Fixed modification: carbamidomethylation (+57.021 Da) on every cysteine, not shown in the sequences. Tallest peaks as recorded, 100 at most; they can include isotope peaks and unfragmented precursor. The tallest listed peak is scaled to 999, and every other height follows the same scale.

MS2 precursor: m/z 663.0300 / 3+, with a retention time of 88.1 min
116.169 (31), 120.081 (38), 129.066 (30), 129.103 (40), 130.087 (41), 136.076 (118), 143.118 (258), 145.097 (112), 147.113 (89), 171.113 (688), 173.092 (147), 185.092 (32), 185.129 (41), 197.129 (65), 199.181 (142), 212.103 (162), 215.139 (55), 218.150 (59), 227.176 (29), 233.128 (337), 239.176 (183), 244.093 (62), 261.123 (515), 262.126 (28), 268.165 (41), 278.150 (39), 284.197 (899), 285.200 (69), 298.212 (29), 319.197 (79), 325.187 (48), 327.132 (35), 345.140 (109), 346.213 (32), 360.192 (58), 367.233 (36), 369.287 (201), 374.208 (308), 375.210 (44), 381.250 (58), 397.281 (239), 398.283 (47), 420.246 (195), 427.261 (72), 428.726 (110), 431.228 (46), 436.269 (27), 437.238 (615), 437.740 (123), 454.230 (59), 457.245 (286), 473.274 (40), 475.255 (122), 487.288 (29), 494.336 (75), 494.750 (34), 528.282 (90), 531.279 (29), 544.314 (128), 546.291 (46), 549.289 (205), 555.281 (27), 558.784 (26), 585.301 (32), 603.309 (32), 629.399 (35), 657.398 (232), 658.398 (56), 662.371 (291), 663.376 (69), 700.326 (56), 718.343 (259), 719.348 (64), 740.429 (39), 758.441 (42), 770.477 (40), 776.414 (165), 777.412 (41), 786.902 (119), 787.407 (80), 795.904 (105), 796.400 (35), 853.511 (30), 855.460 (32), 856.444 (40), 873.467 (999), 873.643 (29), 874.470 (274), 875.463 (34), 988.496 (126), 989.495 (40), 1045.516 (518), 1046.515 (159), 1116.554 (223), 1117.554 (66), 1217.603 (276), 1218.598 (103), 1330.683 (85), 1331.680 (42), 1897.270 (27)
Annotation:
  147.113 y(1)
  218.150 y(2)
  319.197 y(3)
  420.246 y(4)
  549.289 y(5)
  776.414 y(7)
  873.467 y(8)
  437.238 y(8)^2
  988.496 y(9)
  494.750 y(9)^2
  1045.516 y(10)
  1116.554 y(11)
  558.784 y(11)^2
  1217.603 y(12)
  1330.683 y(13)
  795.904 y(15)^2
  171.113 b(2)
  284.197 b(3)
  397.281 b(4)
  494.336 b(5)
  657.398 b(6)
  770.477 b(7)
  129.103 y(1)-18
  130.087 y(1)-17
  531.279 y(5)-18
  855.460 y(8)-18
  856.444 y(8)-17
  428.726 y(8)-17^2
  786.902 y(15)-18^2
  853.511 b(8)-18
  143.118 a(2)
  369.287 a(4)
  629.399 a(6)
  129.066 internal AG
  145.097 internal TA-28
  173.092 internal TA
  185.129 internal AL
  197.129 internal LT-18
  199.181 internal LI-28
  212.103 internal PN
  215.139 internal LT
  227.176 internal LI
  233.128 internal PY-28
  244.093 internal AGD
  261.123 internal PY
  298.212 internal ALI
  325.187 internal PNL
  327.132 internal DPN
  345.140 internal TAGD
  374.208 internal IPY
  454.230 internal PNLE
  475.255 internal PYLT
  546.291 internal PYLTA
  555.281 internal PNLET
  136.076 Imm-Y
  262.126 internal PY iso1
  285.200 b(3) iso1
  375.210 internal IPY iso1
  398.283 b(4) iso1
  437.740 y(8)^2 iso1
  658.398 b(6) iso1
  777.412 y(7) iso1
  787.407 y(15)-18^2 iso1
  796.400 y(15)^2 iso1
  874.470 y(8) iso1
  989.495 y(9) iso1
  1046.515 y(10) iso1
  1117.554 y(11) iso1
  1218.598 y(12) iso1
  1331.680 y(13) iso1
Hits:
1. VALIPYLTAGDPNLETTAK (0.99)
Mods: none; Elemental formula: C90H147N21O29; Precursor mass error: +0.4 ppm; Matched intensity: 83%; Backbone bonds with an ion: 16 of 18; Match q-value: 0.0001

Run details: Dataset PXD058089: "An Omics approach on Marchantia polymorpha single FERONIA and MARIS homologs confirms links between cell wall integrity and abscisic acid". The material is from Marchantia polymorpha. Experimental condition: run type: fraction series; material: thallus with rhizoids; pooled conditions: Tak-1, Tak-2, Mpfer-1, Mpmri-1; extract: strong cation exchange fractionation; fraction: SCX fraction 5. The proteins were cleaved with trypsin. Note that the data were acquired on Q Exactive Plus with HCD fragmentation.